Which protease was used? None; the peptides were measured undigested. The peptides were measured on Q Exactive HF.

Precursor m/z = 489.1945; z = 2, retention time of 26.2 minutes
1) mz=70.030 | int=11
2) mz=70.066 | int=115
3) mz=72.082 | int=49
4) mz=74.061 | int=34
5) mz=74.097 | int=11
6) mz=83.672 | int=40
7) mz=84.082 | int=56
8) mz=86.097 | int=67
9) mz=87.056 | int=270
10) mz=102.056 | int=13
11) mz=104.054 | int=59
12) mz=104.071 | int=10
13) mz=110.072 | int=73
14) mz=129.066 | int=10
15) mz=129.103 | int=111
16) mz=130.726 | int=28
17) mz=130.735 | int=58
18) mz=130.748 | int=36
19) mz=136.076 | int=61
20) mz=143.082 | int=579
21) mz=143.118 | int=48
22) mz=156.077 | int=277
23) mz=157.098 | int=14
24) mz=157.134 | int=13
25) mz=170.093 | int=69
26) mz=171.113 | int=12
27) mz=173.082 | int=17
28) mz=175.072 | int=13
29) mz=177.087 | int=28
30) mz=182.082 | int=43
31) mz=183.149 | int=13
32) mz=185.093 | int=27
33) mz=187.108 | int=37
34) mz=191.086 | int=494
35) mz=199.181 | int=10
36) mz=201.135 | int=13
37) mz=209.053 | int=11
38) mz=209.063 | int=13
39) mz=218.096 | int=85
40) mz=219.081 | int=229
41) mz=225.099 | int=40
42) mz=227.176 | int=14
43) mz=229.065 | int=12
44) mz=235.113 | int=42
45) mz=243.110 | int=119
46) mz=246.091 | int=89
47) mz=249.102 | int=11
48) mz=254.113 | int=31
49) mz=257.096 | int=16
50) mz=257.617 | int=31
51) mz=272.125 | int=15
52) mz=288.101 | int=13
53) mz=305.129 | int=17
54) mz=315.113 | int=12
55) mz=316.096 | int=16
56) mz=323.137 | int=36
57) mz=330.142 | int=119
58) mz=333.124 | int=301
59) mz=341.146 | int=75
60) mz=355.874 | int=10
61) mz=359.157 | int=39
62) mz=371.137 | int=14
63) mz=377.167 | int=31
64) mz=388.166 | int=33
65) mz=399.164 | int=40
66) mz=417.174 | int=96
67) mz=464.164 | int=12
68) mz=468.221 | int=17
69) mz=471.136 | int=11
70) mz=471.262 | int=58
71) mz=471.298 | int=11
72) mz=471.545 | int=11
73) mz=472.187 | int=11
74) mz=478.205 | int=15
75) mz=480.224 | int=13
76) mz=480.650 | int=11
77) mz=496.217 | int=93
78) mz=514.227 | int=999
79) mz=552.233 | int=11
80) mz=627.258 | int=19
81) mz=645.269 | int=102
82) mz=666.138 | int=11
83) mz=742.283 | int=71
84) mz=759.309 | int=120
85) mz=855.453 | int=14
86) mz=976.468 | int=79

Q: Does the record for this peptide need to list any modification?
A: No.

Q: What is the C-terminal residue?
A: Histidine, symbol H.

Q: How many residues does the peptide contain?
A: Residue count: 9.

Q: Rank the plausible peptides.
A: SMNMPSSSH, 99%

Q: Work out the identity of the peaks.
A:
70.066: imm P
87.056: imm N
104.054: imm M
110.072: imm H
156.077: y1
157.098: internal PS-CO
175.072: internal SS
185.093: internal PS
191.086: a2
218.096: internal MN-CO
219.081: b2
225.099: y2-H2O
243.110: y2
246.091: internal MN
254.113: internal PSS-H2O
257.617: y5++
272.125: internal PSS
305.129: a3
315.113: b3-H2O
316.096: b3-NH3
323.137: y6++
330.142: y3
333.124: b3
359.157: internal PSSS
399.164: y4-H2O
417.174: y4
464.164: b4
496.217: y5-H2O
514.227: y5
627.258: y6-H2O
645.269: y6
742.283: y7-NH3
759.309: y7

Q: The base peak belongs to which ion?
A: That peak, m/z 514.227, is y5: the last 5 residues (PSSSH), charge 1+.

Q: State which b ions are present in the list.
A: b2, b3 and b4.

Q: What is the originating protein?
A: Protein SSXT (SS18, Q15532), residues 149 to 157.